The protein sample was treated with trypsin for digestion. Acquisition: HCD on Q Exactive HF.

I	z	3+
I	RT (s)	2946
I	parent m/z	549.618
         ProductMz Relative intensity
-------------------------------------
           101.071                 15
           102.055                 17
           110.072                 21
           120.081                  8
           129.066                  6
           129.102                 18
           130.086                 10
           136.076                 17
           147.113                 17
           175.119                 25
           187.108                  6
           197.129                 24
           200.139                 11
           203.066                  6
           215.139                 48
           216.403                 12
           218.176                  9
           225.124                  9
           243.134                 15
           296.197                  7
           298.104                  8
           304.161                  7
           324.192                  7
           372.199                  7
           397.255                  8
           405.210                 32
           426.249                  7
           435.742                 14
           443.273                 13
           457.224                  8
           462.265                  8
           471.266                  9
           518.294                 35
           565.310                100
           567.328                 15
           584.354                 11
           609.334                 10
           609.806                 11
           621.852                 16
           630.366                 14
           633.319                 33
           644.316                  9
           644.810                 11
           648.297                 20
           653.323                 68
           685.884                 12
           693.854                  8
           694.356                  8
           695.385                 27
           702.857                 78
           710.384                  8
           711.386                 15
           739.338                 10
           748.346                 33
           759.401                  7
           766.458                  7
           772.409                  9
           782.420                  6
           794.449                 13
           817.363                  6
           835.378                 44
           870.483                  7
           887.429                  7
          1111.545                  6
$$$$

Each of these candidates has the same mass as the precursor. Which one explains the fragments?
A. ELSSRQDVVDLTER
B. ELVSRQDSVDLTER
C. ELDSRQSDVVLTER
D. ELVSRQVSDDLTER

Result: D, ELVSRQVSDDLTER. Matching b and y ions: 8 for A, 10 for B, 7 for C and 12 for D.

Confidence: 0.99
Annotated peaks:
101.071 imm Q
102.055 a1
175.119 y1
187.108 VS internal
203.066 SD internal
215.139 a2
225.124 b2-H2O
243.134 b2
304.161 y2
324.192 b3-H2O
372.199 SRQ internal
405.210 y3
471.266 VSRQ internal
518.294 y4
567.328 b5-H2O
609.806 y10^2
633.319 y5
644.316 y11-H2O^2
644.810 y11-NH3^2
653.323 y11^2
693.854 y12-H2O^2
694.356 y12-H2O^2 iso1
695.385 b6-H2O
702.857 y12^2
748.346 y6
759.401 y13^2
794.449 b7-H2O
817.363 y7-H2O
835.378 y7
1111.545 b10-H2O